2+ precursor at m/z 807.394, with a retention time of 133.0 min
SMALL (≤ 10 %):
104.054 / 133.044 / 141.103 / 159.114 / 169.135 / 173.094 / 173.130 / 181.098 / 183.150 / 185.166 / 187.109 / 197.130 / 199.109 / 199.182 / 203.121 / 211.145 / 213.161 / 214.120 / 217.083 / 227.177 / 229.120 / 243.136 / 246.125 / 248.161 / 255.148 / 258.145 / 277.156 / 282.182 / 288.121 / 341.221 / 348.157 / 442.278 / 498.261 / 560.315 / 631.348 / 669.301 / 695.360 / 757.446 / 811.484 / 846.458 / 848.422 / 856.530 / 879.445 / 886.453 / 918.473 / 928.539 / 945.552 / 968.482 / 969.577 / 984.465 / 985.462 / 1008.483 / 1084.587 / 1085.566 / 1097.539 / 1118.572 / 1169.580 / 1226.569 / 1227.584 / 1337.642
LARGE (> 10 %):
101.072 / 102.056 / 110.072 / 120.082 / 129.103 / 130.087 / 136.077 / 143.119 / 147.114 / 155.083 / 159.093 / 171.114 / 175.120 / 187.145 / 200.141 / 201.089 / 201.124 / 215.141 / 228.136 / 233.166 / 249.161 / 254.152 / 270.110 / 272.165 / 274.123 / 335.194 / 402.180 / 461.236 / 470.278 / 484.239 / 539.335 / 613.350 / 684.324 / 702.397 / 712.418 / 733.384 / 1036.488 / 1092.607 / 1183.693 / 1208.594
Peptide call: EAFFMEQVAVGEQK with an M+1 precursor
Confidence: leaning
Observed mass: 1612.773 Da (M+1 peak)
Fragment matches: 101.072 is Q immonium | 102.056 is a1+ | 104.054 is M immonium | 120.082 is F immonium | 129.103 is y1-H2O+ | 130.087 is y1-NH3+ | 147.114 is y1+ | 173.094 is a2+ | 201.089 is b2+ | 258.145 is y2-NH3+ | 348.157 is b3+ | 461.236 is y4+ | 560.315 is y5+ | 631.348 is y6+ | 712.418 is y7-H2O+ | 1118.572 is y10+
Further peaks fit a co-eluting peptide: IYESLEDFFPPTR (2+, m/z 807.40): 175.120 is y1+ | 277.156 is b2+ | 470.278 is y4+ | 879.445 is y7+ | 1008.483 is y8+ | 1337.642 is y11+

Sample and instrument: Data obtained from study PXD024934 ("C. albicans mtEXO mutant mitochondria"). Material from Candida albicans was analysed. Recorded for this sample: material: isolated mitochondria; extract: FASP trypsin digest. Protease for the digest: trypsin. Instrument used: LTQ Orbitrap Elite. Fragmentation used: HCD.